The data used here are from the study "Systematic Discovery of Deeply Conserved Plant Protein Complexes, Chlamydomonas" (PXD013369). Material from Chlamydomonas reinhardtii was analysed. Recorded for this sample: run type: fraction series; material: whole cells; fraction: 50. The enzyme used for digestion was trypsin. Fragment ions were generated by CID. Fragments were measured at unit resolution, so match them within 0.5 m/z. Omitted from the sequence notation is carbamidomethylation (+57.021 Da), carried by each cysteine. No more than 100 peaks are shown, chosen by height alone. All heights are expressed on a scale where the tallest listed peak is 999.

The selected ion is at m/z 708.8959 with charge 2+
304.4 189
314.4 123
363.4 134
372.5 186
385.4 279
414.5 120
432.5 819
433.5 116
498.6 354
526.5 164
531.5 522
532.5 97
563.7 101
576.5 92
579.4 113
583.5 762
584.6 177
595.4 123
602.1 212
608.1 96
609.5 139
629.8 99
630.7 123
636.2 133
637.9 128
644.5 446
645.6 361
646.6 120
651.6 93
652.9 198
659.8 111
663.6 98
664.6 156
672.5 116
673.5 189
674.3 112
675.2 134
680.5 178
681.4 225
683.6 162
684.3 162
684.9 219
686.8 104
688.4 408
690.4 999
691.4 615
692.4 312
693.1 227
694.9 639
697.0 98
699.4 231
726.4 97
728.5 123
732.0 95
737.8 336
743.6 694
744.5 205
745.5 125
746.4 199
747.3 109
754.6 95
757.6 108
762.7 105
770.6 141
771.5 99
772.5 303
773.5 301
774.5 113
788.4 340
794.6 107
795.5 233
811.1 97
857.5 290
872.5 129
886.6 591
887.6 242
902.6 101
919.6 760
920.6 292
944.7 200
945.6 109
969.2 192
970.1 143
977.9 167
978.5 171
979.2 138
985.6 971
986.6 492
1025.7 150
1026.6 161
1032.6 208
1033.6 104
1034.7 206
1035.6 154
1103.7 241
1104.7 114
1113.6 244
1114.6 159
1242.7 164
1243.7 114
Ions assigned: {"304.4": "y2", "432.5": "y3", "531.5": "y4", "644.5": "y5", "772.5": "y6", "919.6": "y7", "1032.6": "y8", "1103.7": "y9", "314.4": "b3", "385.4": "b4", "498.6": "b5", "886.6": "b8", "985.6": "b9", "1113.6": "b10", "1242.7": "b11", "433.5": "y3 isotope", "532.5": "y4 isotope", "887.6": "b8 isotope", "920.6": "y7 isotope", "986.6": "b9 isotope", "1033.6": "y8 isotope", "1104.7": "y9 isotope", "1114.6": "b10 isotope", "1243.7": "b11 isotope"}
Best candidate: DVVAIFQLVQER (0.99)
Modified residues: none | Chemical formula: C64H105N17O19 | Monoisotopic mass: 1415.7773 Da | Share of listed intensity explained: 34% | Bond coverage: 9 of 11 | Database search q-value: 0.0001 | Source protein: Ferroxidase-like protein (FOX1, Q8LL91) | Location: 283-294 | Species: Chlamydomonas reinhardtii | Observed mass: 1415.777 Da | Order not fixed by the main ion series: D1-V3